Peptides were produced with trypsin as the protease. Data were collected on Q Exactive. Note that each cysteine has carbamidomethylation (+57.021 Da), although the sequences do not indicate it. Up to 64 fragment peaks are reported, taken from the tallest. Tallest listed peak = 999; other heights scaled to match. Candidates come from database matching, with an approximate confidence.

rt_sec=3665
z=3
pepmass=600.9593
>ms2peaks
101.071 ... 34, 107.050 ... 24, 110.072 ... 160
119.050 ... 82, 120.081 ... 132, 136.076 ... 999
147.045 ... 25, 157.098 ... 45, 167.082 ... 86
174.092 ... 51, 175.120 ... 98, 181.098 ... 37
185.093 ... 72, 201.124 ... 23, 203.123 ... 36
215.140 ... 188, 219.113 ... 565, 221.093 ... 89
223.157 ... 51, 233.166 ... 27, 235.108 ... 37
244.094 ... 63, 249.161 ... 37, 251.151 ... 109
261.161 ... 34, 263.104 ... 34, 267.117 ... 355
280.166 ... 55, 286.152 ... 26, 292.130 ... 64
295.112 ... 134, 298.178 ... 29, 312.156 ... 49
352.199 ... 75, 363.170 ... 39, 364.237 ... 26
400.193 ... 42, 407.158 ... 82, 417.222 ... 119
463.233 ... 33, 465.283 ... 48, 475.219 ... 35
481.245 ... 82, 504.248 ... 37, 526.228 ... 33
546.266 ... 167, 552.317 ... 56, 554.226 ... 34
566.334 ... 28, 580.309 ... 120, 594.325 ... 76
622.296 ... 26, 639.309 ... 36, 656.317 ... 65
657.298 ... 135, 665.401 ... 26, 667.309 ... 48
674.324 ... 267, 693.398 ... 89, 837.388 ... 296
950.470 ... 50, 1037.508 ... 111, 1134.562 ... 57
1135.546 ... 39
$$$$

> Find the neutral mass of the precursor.
(m/z − 1.00728) × 3 = 1799.856 Da.

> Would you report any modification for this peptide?
No, none to report.

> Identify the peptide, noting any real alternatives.
YGADFLPSLYQENQR
Conf.: 99%

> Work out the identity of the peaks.
101.071 imm(Q)
120.081 imm(F)
136.076 imm(Y)
157.098 internal PS-28
167.082 internal PS-18
175.120 y1
185.093 internal PS
201.124 internal SL
221.093 b2
233.166 internal FL-28
235.108 internal DF-28
244.094 internal EN
261.161 internal FL
263.104 internal DF
280.166 internal LPS-18
286.152 y2-17
292.130 b3
298.178 internal LPS
400.193 y3-17
407.158 b4
417.222 y3
526.228 a5
546.266 y4
554.226 b5
656.317 y5-18
657.298 y5-17
667.309 b6
674.324 y5
837.388 y6
950.470 y7
1037.508 y8
1134.562 y9

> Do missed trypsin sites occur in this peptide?
None present.

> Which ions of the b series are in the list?
b2, b3, b4, b5 and b6.

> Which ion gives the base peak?
m/z 136.076, ion imm(Y), the immonium ion of tyrosine.

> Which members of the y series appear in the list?
y1, y3, y4, y5, y6, y7, y8 and y9.